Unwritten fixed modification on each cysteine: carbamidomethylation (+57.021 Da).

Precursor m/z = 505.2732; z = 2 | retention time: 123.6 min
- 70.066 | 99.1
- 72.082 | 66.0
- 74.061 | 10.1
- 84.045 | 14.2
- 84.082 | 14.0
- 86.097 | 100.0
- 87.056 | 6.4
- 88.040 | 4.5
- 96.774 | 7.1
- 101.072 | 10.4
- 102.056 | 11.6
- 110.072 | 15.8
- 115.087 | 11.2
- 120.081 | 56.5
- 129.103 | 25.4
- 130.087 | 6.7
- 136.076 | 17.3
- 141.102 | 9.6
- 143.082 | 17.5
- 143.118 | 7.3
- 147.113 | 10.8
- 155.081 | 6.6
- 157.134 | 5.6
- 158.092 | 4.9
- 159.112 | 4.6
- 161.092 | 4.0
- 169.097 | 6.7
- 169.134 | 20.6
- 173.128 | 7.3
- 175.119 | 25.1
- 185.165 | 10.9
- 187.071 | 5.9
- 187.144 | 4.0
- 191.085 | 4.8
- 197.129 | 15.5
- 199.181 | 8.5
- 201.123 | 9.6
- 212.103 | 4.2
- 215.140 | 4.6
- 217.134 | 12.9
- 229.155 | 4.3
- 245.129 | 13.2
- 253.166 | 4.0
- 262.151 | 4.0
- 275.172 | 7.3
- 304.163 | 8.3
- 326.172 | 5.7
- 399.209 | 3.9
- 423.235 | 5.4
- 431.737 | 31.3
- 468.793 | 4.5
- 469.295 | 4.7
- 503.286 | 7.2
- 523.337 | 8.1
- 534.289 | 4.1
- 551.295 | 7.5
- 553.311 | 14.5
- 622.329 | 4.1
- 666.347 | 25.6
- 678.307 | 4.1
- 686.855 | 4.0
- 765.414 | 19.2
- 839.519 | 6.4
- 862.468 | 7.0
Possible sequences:
* FPVYVEGAK (0.99)
Calculated monoisotopic mass: 1008.5280 Da | Precursor error: +3.8 ppm | Explained intensity: 55% | Cleavages seen: 6 of 8 | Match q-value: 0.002 | Order taken from the database: V5-E6, G7-A8
Peaks accounted for: 147.11 y(1) +K | 275.17 y(3) +GA | 503.29 y(5) +VE | 666.35 y(6) +Y | 765.41 y(7) +V | 862.47 y(8) +P | 431.74 y(8)++ | 245.13 b(2) +FP | 129.10 y(1)-H2O | 130.09 y(1)-NH3 | 201.12 y(2)-NH3 | 217.13 a(2) | 169.13 int. PV-CO | 187.07 int. EG | 197.13 int. PV | 70.07 P immonium | 72.08 V immonium | 84.05 E-H2O immonium | 84.08 K-NH3 immonium | 102.06 E immonium | 120.08 F immonium | 136.08 Y immonium

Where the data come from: The digestion used trypsin. The instrument was Q Exactive, and the fragmentation method was HCD.